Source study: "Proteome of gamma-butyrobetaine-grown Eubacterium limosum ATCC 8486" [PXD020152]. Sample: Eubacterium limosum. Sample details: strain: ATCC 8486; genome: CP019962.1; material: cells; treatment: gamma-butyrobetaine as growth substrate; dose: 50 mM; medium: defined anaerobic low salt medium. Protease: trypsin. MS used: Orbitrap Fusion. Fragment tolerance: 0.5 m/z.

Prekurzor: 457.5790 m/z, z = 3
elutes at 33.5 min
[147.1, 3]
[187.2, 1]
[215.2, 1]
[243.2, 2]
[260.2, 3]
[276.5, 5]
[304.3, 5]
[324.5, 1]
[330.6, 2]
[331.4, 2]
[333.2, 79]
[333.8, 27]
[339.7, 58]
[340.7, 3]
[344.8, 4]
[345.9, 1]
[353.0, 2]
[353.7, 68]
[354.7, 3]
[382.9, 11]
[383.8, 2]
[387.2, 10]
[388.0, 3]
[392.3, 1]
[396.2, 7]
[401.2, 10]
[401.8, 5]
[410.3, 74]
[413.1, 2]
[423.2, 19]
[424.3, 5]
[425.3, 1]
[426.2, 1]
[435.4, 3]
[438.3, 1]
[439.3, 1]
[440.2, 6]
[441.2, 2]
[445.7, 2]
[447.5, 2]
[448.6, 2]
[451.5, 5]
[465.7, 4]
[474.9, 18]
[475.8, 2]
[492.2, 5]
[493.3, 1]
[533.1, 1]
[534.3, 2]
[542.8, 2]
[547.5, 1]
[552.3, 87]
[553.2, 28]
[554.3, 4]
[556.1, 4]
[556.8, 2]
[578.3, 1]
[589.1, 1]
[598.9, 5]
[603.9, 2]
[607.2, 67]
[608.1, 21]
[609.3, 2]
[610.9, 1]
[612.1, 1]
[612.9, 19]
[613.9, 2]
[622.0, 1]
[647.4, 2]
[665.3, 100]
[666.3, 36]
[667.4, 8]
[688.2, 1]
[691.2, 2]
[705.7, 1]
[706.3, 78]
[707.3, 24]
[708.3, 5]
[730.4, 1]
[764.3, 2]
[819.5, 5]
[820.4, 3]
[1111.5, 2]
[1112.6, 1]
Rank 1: KSFEDVLEYLK
Confidence in the match: 0.99
Could also be: nothing close
Mods: none
Elemental formula: C64H99N13O20
Calculated mass: 1369.7129 Da
Mass error: +1.6 ppm
Explained intensity: 78%
Bond coverage: 7 of 10
Neutral mass: 1369.715 Da
Order not shown by the fragments: K1-E4
Assignments: 147.1 = y1, 243.2 = y2-NH3, 260.2 = y2, 304.3 = b5++, 333.2 = y5++, 353.7 = b6++, 382.9 = y6++, 401.2 = b7-H2O++, 410.3 = b7++, 423.2 = y3, 424.3 = y3 13C, 440.2 = y7++, 465.7 = b8-H2O++, 474.9 = b8++, 492.2 = b4, 493.3 = b4 13C, 534.3 = y4-H2O, 552.3 = y4, 553.2 = y4 13C, 603.9 = b10-H2O++, 607.2 = b5, 608.1 = b5 13C, 612.9 = b10++ or y10-H2O++, 665.3 = y5, 666.3 = y5 13C, 706.3 = b6, 707.3 = b6 13C, 764.3 = y6, 819.5 = b7, 820.4 = b7 13C